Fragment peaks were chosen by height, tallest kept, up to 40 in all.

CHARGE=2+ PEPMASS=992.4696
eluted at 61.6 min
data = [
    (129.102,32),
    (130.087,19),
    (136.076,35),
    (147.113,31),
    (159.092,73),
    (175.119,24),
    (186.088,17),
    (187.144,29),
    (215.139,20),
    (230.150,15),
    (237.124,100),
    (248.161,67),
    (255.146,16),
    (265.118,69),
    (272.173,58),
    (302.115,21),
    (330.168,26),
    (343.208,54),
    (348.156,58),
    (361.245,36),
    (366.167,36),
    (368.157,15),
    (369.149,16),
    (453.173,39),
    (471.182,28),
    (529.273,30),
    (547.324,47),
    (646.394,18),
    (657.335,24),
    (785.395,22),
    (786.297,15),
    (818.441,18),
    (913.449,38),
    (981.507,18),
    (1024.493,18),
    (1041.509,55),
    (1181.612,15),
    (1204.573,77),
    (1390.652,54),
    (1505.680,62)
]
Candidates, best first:
1) TYTIDWYQQQQGEAPR (99%)
PTMs: none | Elemental formula: C88H126N24O29 | Share of listed intensity explained: 69% | Bonds covered: 13 of 15 | Residues the ladder does not order: T1-Y2, G12-E13
What each peak is: 175.119: y1, 272.173: y2, 343.208: y3, 529.273: y5, 657.335: y6, 785.395: y7, 913.449: y8, 1041.509: y9, 1204.573: y10, 1390.652: y11, 1505.680: y12, 265.118: b2, 366.167: b3, 255.146: y2-NH3, 348.156: b3-H2O, 237.124: a2, 186.088: internal QG, 187.144: internal TI-CO, 215.139: internal TI, 302.115: internal DW, 330.168: internal TID, 136.076: Imm-Y, 159.092: Imm-W

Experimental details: The peptides result from digestion with trypsin. Fragmentation by HCD; spectra measured on Q Exactive.